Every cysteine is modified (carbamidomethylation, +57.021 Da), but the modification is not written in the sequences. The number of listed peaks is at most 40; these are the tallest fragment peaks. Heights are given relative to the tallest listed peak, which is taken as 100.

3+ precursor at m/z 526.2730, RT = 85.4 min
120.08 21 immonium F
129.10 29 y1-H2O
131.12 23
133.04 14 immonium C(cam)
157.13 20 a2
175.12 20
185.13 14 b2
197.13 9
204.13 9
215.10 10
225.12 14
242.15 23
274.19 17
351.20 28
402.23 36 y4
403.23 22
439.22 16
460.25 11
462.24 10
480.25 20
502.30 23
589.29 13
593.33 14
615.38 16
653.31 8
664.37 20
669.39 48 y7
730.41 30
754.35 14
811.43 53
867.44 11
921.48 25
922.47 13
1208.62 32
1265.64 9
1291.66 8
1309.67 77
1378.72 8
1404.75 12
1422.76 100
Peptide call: ALSDTLFCPGLPASK
Reliability: 60%
Not ruled out: something else [40%]
Precursor neutral mass: 1575.797 Da
Probable second peptide in the scan: LQFAIEFGK, 2+, precursor 526.79. Ions: y2 204.13, b2 242.15, y3 351.20, y4 480.25, y5 593.33, y6 664.37, y7 811.43

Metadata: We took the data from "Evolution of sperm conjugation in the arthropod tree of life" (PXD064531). Sample details: organism: Cuerna striata; material: spermatostyles (pooled from several males); extract: SDS-PAGE gel slice, in-gel tryptic digest; fraction: gel slice 3. Cleaved with trypsin. Tandem mass spectra were obtained on Orbitrap Fusion Lumos.